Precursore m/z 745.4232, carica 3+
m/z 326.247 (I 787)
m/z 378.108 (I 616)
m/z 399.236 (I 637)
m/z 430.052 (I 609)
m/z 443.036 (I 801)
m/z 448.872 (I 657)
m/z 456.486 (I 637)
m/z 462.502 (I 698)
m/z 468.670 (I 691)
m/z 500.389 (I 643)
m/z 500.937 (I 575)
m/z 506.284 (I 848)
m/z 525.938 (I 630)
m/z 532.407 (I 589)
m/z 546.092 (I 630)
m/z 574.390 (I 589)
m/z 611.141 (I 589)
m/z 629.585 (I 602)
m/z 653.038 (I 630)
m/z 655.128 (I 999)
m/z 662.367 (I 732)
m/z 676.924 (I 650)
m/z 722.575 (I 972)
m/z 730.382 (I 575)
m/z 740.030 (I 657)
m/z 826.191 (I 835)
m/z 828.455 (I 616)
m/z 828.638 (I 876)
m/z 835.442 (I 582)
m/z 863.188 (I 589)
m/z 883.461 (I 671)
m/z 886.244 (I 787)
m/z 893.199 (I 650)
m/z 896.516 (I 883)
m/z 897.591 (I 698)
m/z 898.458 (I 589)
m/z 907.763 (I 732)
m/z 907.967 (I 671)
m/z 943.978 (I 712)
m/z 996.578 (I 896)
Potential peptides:
#1 NQSLLSPLKLEVDPNIQAVR	uncertain
Measured neutral mass: 2233.248 Da
Interpreted peaks:
399.236  y7^2+
506.284  y9^2+
896.516  y16^2+
996.578  y18^2+

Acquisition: Sample: Mus musculus. Experimental condition: material: plasma; extract: endogenous peptide extract. No protease digestion was performed before the peptides were measured. The data come from timsTOF HT.